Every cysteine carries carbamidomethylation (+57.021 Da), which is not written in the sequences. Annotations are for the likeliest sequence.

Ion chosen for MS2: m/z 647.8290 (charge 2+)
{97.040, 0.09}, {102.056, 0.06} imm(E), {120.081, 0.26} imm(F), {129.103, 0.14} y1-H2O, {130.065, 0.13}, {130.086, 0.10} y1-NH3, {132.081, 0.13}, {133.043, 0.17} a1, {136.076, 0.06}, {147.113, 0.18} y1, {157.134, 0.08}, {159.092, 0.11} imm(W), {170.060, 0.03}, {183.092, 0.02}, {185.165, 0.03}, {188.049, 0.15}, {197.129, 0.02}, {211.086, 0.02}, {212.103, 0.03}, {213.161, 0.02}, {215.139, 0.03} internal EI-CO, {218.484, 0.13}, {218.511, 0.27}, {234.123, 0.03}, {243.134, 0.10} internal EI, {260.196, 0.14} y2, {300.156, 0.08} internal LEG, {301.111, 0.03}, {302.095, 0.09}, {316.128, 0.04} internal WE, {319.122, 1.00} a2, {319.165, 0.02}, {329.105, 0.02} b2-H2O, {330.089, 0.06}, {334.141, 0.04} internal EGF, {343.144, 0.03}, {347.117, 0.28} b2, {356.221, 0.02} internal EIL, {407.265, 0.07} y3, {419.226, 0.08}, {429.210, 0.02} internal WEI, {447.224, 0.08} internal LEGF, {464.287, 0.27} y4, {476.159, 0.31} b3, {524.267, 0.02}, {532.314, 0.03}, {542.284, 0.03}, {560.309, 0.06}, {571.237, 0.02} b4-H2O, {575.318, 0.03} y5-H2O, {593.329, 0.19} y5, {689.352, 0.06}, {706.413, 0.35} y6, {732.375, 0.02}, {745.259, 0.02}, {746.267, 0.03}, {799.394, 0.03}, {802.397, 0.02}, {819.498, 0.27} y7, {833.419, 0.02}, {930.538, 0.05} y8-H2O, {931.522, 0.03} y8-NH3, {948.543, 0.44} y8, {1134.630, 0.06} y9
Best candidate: CWEILEGFLK
Confidence: very strong
Formula: C61H91N13O16S; Calculated monoisotopic mass: 1293.6427 Da; Intensity explained: 72%; Bonds covered: 9 of 9; Order not shown by the fragments: none

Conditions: The sample was obtained from Drosophila melanogaster. Experimental condition: material: flight muscle. The enzyme used for digestion was trypsin. Fragmentation by HCD; spectra measured on Q Exactive HF.